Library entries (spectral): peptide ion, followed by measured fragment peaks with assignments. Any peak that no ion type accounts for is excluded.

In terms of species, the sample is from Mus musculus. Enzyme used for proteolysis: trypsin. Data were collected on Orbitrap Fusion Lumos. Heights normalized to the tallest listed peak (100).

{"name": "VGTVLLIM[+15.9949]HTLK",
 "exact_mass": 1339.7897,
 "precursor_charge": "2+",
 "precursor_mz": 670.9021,
 "data": {"129.103": [9, "a2"], "147.113": [11, "y1"], "157.097": [15, "b2"], "173.129": [16, "int(TV-28)"], "185.165": [8, "int(VL-28)"], "201.124": [11, "int(TV)"], "213.160": [12, "int(VL)"], "240.135": [65, "b3-18"], "258.145": [61, "b3"], "260.197": [9, "y2"], "314.209": [6, "int(TVL)"], "329.219": [20, "a4"], "339.203": [34, "b4-18"], "343.235": [6, "y3-18"], "357.214": [16, "b4"], "361.246": [12, "y3"], "371.229": [27, "int(GTVL)"], "436.259": [7, "y7^2"], "442.304": [11, "a5"], "452.288": [18, "b5-18"], "470.298": [13, "b5"], "480.293": [7, "y4-18"], "492.800": [16, "y8^2"], "498.304": [26, "y4"], "499.233": [7, "int(IM[+15.9949]HT)"], "542.333": [11, "y9^2"], "565.371": [11, "b6-18"], "581.341": [17, "y5-64"], "583.854": [9, "y10-18^2"], "621.370": [14, "y11^2"], "638.903": [11, "precursor-64^2"], "645.339": [37, "y5"], "694.425": [33, "y6-64"], "758.423": [73, "y6"], "807.510": [44, "y7-64"], "853.497": [7, "y7-18"], "871.507": [100, "y7"], "920.593": [50, "y8-64"], "966.583": [7, "y8-18"], "984.592": [98, "y8"], "1019.665": [8, "y9-64"], "1083.664": [16, "y9"], "1177.734": [6, "y11-64"], "1241.731": [7, "y11"]}}
Match probability: 99%